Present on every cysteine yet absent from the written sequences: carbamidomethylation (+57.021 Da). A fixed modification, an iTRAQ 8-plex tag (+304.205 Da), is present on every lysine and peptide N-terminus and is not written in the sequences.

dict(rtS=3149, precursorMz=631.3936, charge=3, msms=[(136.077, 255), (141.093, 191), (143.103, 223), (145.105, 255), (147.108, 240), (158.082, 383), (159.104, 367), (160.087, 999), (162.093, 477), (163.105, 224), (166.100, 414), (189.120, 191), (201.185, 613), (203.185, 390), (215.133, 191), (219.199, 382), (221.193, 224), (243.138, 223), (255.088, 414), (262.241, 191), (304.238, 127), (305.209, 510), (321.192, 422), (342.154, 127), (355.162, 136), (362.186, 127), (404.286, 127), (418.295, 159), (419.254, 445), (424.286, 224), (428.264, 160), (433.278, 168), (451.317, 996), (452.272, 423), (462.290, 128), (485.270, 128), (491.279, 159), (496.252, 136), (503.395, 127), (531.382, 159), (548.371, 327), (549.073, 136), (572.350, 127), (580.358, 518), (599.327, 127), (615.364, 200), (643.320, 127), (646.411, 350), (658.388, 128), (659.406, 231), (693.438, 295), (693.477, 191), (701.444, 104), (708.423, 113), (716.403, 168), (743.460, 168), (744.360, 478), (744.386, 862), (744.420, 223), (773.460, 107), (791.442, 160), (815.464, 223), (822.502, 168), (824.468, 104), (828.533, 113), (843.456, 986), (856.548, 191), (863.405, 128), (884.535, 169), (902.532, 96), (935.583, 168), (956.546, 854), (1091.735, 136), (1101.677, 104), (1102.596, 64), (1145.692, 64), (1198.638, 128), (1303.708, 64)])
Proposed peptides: {"LLDPLVLFEPK": 0.90}
PTMs: only the fixed ones; Intensity explained: 15%; Backbone bonds with an ion: 8 of 10; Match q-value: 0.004
What each peak is: 418.295 -> b1, 451.317 -> y1, 503.395 -> a2, 531.382 -> b2, 548.371 -> y2, 615.364 -> y8-NH3(2+), 646.411 -> b3, 659.406 -> y3-H2O, 743.460 -> b4, 824.468 -> y4, 856.548 -> b5

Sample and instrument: The specimen is from Mus musculus. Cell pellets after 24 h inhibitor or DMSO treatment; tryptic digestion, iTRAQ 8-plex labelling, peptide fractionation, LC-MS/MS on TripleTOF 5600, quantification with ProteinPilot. Sample details: material: cultured fibroblast cells; time: 24 h treatment; medium: DMEM with 10% fetal bovine serum; mixed in run: normal NIH-3T3 and Ras-transformed NIH-3T3 cells treated with vehicle (DMSO), geldanamycin, PU-H71 or pochoxime A. Enzyme used for proteolysis: trypsin. Which instrument? TripleTOF 5600.